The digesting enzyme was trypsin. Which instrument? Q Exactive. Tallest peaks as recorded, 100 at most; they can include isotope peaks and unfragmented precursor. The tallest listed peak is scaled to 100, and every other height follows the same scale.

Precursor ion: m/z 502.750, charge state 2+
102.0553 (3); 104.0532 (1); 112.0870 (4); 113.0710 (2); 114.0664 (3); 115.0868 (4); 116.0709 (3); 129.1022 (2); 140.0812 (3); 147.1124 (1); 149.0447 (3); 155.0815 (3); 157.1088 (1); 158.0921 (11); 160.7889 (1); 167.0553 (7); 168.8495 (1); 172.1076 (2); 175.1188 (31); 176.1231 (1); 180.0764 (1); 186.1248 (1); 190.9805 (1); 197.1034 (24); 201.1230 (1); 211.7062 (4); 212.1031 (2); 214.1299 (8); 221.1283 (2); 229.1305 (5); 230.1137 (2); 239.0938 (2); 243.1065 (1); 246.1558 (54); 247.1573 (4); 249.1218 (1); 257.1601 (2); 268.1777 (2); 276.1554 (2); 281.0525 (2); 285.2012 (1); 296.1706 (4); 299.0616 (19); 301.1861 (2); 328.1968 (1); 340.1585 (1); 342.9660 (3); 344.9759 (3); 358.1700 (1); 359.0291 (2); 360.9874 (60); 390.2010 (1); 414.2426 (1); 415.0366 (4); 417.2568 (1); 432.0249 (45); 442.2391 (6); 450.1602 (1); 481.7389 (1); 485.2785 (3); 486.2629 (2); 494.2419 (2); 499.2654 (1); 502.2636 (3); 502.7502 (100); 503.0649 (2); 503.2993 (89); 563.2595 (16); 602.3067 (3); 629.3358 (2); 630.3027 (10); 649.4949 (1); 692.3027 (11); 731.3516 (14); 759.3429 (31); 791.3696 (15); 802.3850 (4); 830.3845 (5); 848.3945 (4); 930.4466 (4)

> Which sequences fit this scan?
1. GRVEGMEAR 99%

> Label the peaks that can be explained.
imm. E = 102.0553, imm. M = 104.0532, imm. R-NH3 = 112.0870, y1-H2O = 157.1088, y1-NH3 = 158.0921, y1 = 175.1188, y1 iso1 = 176.1231, b2-NH3 = 197.1034, b2 = 214.1299, y2-NH3 = 229.1305, y2 = 246.1558, y2 iso1 = 247.1573, a3 = 285.2012, b3-NH3 = 296.1706, y3-NH3 = 358.1700, a4 = 414.2426, b4 = 442.2391, precursor-NH3(2+) = 494.2419, b5 = 499.2654, precursor(2+) = 502.7502, y5 = 563.2595, a6 = 602.3067, b6 = 630.3027, y6 = 692.3027, a7 = 731.3516, b7 = 759.3429, y7 = 791.3696, a8 = 802.3850, b8 = 830.3845, y8-NH3 = 930.4466